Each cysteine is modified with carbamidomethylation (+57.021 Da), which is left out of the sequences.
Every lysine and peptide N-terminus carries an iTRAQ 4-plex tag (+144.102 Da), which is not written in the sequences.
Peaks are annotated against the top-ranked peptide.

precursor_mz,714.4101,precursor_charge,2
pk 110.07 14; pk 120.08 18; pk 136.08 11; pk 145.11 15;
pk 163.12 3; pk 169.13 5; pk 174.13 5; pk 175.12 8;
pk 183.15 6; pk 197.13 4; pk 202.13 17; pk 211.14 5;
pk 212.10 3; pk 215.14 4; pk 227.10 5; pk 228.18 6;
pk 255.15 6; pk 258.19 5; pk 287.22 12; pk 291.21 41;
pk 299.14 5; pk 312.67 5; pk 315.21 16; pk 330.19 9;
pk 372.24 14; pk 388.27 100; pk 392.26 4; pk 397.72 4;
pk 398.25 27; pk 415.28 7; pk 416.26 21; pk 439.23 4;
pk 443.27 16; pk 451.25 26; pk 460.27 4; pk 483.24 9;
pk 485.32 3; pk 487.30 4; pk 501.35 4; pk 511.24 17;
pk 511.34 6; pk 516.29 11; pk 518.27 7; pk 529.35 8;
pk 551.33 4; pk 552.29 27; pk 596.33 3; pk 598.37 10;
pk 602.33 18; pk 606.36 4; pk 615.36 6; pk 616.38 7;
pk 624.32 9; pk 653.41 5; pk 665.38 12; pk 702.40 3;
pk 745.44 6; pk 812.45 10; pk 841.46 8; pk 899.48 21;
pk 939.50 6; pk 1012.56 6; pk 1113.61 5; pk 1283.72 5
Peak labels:
291.21  y1 +K
451.25  y2 +C
552.29  y3 +T
665.38  y4 +L
812.45  y5 +F
899.48  y6 +S
1012.56  y7 +I
1113.61  y8 +T
202.13  b1 +G
315.21  b2 +L
416.26  b3 +T
529.35  b4 +I
616.38  b5 +S
397.72  y5-H2O++
398.25  b3-H2O
511.34  b4-H2O
598.37  b5-H2O
745.44  b6-H2O
174.13  a1
287.22  a2
388.27  a3
501.35  a4
197.13  internal-LT-H2O
215.14  internal-LT
120.08  imm F
145.11  whole tag
Top hit: GLTISFLTCK
Probability correct: 99%
Competing matches: none close
Formula: C59[13C]6H110N14[15N]2O17S
Intensity explained: 62%
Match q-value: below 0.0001
Source protein: Disintegrin and metalloproteinase domain-containing protein 28 (Adam28, Q9JLN6)
Protein positions: 580-589
Taxon: Mus musculus

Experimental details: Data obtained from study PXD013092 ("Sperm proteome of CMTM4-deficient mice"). Material from Mus musculus was analysed. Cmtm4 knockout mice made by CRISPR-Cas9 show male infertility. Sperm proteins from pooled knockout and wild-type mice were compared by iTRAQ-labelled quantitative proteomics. Sample details: material: sperm; itraq mix: Cmtm4 knockout and wild type. Enzyme used for proteolysis: trypsin. The experiment used Q Exactive as its mass spectrometer.